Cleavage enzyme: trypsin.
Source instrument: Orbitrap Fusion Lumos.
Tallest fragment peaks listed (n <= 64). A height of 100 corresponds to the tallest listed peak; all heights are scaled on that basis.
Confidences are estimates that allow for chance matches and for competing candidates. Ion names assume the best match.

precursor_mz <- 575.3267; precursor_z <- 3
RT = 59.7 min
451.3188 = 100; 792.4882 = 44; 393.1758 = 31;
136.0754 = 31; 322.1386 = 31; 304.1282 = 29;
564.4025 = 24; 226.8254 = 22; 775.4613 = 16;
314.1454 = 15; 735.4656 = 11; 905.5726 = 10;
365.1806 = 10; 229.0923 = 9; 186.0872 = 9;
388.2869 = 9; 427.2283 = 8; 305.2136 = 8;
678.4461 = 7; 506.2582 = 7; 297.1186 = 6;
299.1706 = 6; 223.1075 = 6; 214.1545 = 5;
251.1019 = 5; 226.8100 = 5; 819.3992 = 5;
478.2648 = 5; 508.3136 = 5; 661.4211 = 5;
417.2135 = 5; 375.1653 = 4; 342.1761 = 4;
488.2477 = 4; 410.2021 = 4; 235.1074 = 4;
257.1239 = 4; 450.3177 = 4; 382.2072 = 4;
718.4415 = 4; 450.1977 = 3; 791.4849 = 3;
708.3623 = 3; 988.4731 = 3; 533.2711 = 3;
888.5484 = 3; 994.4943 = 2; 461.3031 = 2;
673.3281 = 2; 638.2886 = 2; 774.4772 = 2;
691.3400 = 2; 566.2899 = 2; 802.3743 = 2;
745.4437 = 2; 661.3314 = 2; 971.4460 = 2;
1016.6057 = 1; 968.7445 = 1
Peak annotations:
m/z 451.3188: y1
m/z 564.4025: y2
m/z 678.4461: y3
m/z 735.4656: y4
m/z 792.4882: y5
m/z 905.5726: y6
m/z 322.1386: b3
m/z 393.1758: b4
m/z 506.2582: b5
m/z 691.3400: b7
m/z 819.3992: b8
m/z 661.4211: y3-17
m/z 718.4415: y4-17
m/z 775.4613: y5-17
m/z 888.5484: y6-17
m/z 1016.6057: y7-17
m/z 304.1282: b3-18
m/z 375.1653: b4-18
m/z 488.2477: b5-18
m/z 673.3281: b7-18
m/z 802.3743: b8-17
m/z 365.1806: a4
m/z 478.2648: a5
m/z 186.0872: int(GQ)
m/z 223.1075: int(SY-28)
m/z 229.0923: int(GGN)
m/z 235.1074: int(YA)
m/z 251.1019: int(SY)
m/z 257.1239: int(QQ)
m/z 299.1706: int(IGQ)
m/z 314.1454: int(GQQ)
m/z 342.1761: int(IGGN)
m/z 427.2283: int(IGQQ)
m/z 136.0754: Imm-Y
m/z 305.2136: whole tag
Likeliest peptide: ASYAIGQQIGGNLK[+304.2071] (98%)
Bond coverage: 10 of 13
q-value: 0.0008
Precursor neutral mass: 1722.958 Da